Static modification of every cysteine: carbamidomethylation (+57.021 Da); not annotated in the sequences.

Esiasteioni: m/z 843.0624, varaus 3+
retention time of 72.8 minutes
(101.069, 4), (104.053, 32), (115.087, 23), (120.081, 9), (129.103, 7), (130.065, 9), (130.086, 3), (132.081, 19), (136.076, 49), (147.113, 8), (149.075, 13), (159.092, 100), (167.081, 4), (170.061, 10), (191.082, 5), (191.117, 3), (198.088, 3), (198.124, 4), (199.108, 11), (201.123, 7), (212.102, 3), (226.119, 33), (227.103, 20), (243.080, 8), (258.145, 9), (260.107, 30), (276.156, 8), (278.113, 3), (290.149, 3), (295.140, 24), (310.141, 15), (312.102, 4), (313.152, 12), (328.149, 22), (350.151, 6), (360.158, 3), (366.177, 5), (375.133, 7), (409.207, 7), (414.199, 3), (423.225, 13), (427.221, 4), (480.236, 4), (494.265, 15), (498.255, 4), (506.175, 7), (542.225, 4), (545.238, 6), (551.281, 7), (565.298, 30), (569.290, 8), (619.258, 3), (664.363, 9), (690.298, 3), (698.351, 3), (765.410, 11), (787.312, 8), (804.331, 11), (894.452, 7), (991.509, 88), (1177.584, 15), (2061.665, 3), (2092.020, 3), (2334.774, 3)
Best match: MQMDLANPQSAYWPETVAAFEK (prob. 0.99)
Monoisotopic mass: 2526.1559 Da
Error: +3.7 ppm
Share of listed intensity explained: 83%
Bond coverage: 15 of 21
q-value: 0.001
Protein match: Multiple sugar transport system substrate-binding protein (HMPREF9195_01391, A0AA87NRL8)
Precursor neutral mass: 2526.165 Da
Termini: one end was not made by the enzyme
Residues the ladder does not order: M1-Q2, M3-D4, P8-Y12
Annotated peaks:
101.069: immonium Q
104.053: immonium M
120.081: immonium F
129.103: y1-H2O+
130.086: y1-NH3+
136.076: immonium Y
147.113: y1+
159.092: immonium W
198.124: int PQ-CO
199.108: int PE-CO
201.123: int TV
212.102: int NP
226.119: int PQ
227.103: int PE
243.080: b2-NH3+
258.145: y2-H2O+
260.107: b2+
276.156: y2+
290.149: int AAF
295.140: int PQS-H2O
310.141: int PET-H2O
313.152: int PQS
328.149: int PET
350.151: int YW
360.158: int MDL
375.133: int QMD
414.199: int DLAN
423.225: y3+
427.221: int PETV
494.265: y4+
498.255: int PETVA
506.175: b4+
565.298: y5+
569.290: int PETVAA
619.258: b5+
664.363: y6+
690.298: b6+
765.410: y7+
787.312: b7-NH3+
804.331: b7+
894.452: y8+
991.509: y9+
1177.584: y10+

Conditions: Sample conditions: material: cell pellet. Digested with trypsin. The instrument used was Q Exactive.